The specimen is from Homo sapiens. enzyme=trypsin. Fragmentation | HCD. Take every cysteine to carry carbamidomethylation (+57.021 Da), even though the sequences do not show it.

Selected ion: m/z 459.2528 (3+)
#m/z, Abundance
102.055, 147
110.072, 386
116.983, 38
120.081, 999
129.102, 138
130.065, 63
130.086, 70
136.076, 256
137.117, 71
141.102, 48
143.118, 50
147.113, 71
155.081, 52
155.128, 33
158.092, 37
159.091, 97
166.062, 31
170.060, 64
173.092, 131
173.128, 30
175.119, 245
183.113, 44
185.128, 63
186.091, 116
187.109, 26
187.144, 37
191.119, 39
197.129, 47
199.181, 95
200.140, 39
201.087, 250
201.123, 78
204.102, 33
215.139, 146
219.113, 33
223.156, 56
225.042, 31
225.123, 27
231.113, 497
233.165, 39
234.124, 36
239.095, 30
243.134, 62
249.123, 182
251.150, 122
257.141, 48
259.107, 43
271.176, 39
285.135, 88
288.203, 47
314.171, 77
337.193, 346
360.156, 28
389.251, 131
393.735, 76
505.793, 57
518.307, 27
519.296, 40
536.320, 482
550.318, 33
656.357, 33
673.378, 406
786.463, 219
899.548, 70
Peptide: Q[Deamidated]FAEILHFTLR
Assignment confidence: very likely, 85%
Other candidates: EFAEILHFTLR (long shot, 10%)
Precursor mass error: +5.1 ppm | Bond coverage: 8 of 10 | Source protein: CYFIP-related Rac1 interactor B (CYRIB, Q9NUQ9) | Taxon: Homo sapiens | Precursor neutral mass: 1374.737 Da
Peaks accounted for for the leading candidate: imm(F) = 120.08; y4 = 536.32; y5 = 673.38; imm(H) = 110.07; y5(2+) = 337.19; internal-AE = 201.09; y1 = 175.12; y6 = 786.46; a2 = 249.12; a1 = 102.06; internal-TL = 215.14; y3 = 389.25; internal-AE-CO = 173.09; internal-LH = 251.15; internal-HF = 285.14; internal-AEI = 314.17; y6(2+) = 393.74; y7 = 899.55; internal-EI = 243.13; y8-H2O(2+) = 505.79; internal-LH-CO = 223.16; internal-HF-CO = 257.14; y2 = 288.20; internal-TL-H2O = 197.13; b2-H2O = 259.11; y4-NH3 = 519.30; internal-FA-CO = 191.12; y2-NH3 = 271.18; y1-NH3 = 158.09; internal-TL-CO = 187.14; y9(2+) = 550.32; y5-NH3 = 656.36; internal-FA = 219.11; internal-EI-H2O = 225.12; y4-H2O = 518.31